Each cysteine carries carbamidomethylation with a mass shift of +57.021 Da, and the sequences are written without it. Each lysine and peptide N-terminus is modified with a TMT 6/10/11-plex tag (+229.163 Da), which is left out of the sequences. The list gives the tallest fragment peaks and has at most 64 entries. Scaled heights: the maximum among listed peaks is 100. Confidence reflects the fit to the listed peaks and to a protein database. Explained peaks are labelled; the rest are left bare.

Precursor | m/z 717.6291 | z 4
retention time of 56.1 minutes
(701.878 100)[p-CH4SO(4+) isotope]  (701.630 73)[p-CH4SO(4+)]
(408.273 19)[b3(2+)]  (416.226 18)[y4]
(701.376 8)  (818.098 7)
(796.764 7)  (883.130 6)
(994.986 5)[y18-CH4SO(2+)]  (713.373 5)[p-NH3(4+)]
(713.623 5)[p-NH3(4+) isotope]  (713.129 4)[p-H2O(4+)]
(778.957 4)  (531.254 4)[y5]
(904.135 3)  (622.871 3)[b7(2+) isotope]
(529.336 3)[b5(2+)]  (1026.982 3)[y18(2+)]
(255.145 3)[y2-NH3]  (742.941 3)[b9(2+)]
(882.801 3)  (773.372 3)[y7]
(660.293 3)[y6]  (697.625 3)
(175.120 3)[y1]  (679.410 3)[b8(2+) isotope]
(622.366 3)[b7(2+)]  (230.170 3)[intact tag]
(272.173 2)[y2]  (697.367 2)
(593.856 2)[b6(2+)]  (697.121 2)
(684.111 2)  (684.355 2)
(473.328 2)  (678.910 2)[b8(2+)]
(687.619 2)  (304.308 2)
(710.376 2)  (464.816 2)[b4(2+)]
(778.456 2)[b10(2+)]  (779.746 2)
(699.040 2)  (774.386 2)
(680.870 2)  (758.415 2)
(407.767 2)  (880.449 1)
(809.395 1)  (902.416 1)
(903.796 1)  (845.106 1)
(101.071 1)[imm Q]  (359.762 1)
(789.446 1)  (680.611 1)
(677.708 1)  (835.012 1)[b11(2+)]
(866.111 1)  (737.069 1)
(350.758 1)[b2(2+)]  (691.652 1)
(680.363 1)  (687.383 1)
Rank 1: LKDLEEGIQALM(ox)QELEDGSPR with a sodium ion in place of a proton (+21.982 Da); the site is not settled, 90%
Measured neutral mass: 2866.487 Da

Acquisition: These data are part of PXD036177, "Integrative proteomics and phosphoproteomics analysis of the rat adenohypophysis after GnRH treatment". The analysed material came from Rattus norvegicus. Enzyme: trypsin. Recorded with HCD fragmentation (instrument: Q Exactive HF).